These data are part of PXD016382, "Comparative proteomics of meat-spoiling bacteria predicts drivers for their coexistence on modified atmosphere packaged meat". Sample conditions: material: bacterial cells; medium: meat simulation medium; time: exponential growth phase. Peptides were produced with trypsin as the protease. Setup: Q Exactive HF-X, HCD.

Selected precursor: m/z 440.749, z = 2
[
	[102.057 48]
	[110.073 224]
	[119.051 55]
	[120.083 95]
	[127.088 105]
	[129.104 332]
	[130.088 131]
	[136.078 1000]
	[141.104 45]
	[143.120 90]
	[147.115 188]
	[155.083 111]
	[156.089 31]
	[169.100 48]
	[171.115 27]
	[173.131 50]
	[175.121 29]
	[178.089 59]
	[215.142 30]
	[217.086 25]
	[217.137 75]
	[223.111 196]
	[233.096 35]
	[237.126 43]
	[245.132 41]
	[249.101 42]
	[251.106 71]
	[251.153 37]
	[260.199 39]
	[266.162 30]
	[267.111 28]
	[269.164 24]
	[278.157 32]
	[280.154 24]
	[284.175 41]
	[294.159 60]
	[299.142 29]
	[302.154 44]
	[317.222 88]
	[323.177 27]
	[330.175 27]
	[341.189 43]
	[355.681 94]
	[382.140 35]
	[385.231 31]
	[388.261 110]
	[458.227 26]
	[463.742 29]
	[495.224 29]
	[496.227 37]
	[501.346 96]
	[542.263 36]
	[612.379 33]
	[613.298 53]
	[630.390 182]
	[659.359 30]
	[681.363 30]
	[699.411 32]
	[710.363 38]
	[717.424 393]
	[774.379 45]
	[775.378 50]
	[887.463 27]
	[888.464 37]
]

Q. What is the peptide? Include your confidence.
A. YSELAGLK
Posterior probability: 0.99

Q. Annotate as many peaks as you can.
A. 102.057 immonium E, 129.104 y(1)-H2O, 130.088 y(1)-NH3, 136.078 immonium Y, 143.120 internal-GL-CO, 147.115 y(1), 171.115 internal-GL, 217.086 internal-SE, 223.111 a(2), 233.096 b(2)-H2O, 251.106 b(2), 260.199 y(2), 317.222 y(3), 388.261 y(4), 501.346 y(5), 612.379 y(6)-H2O, 630.390 y(6), 699.411 y(7)-H2O, 717.424 y(7)